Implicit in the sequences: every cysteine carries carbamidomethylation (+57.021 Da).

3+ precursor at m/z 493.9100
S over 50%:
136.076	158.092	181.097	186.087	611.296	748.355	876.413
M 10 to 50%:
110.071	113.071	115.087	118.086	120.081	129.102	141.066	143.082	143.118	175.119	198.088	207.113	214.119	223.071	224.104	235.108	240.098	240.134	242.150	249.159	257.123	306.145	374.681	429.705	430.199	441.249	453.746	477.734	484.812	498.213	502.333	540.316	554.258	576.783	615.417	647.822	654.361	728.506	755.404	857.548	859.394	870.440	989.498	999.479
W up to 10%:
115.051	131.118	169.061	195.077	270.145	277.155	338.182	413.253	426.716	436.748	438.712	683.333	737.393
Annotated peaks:
* 110.07 = H immonium
* 115.09 = internal AA-CO
* 136.08 = Y immonium
* 143.08 = internal AA
* 158.09 = a2
* 169.06 = b2-NH3
* 175.12 = y1
* 186.09 = b2
* 207.11 = internal AY-CO
* 214.12 = internal AAA
* 235.11 = internal AY
* 240.10 = b3-NH3
* 242.15 = internal LQ
* 249.16 = internal YL-CO
* 257.12 = b3
* 277.16 = internal YL
* 306.15 = internal AAY
* 338.18 = y2
* 374.68 = y5^2
* 430.20 = y6-NH3^2
* 438.71 = y6^2
* 498.21 = y3
* 576.78 = y8^2
* 611.30 = y4
* 647.82 = y10^2
* 683.33 = y11^2
* 748.36 = y5
* 859.39 = y6-NH3
* 876.41 = y6
* 989.50 = y7
Rank 1: NAAAYLQHLCYR (near certain)
Modifications: only the fixed ones | Molecular formula: C65H98N20O18S | Backbone bonds with an ion: 11 of 11 | Taxon: Homo sapiens | Precursor neutral mass: 1478.708 Da

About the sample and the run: Organism(s): Homo sapiens. The sample: run type: fraction series; strain: Hep3B; material: cells; health: hepatocellular carcinoma; method: Q Exactive, data-dependent LC-MS/MS; fraction: fraction 12. Ions fragmented via HCD.